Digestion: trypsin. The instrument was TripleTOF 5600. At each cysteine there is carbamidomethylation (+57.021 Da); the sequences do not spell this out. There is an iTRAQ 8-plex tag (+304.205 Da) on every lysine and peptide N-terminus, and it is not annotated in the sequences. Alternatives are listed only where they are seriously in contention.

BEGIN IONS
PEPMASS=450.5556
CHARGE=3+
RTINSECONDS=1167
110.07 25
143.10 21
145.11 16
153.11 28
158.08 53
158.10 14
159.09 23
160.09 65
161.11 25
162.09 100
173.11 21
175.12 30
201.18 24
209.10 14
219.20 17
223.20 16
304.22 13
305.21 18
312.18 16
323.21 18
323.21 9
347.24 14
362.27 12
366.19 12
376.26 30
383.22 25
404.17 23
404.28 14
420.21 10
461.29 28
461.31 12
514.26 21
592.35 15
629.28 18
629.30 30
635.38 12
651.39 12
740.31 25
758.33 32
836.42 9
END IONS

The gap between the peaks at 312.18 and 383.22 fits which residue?
The gap comes to 71.04. The residue that fits is alanine (A), residue mass 71.04.

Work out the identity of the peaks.
110.07 = Imm-H | 175.12 = y(1) | 305.21 = tag ion | 312.18 = y(2) | 366.19 = y(3)-NH3 | 383.22 = y(3) | 404.28 = b(1) | 514.26 = y(4) | 592.35 = b(3) | 629.28 = y(5) | 740.31 = y(6)-H2O | 758.33 = y(6) | 836.42 = b(5)

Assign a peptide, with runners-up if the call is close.
VGMEDMAHR, high, 99%

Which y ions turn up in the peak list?
y1, y2, y3, y4, y5 and y6.

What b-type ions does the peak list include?
b1, b3 and b5.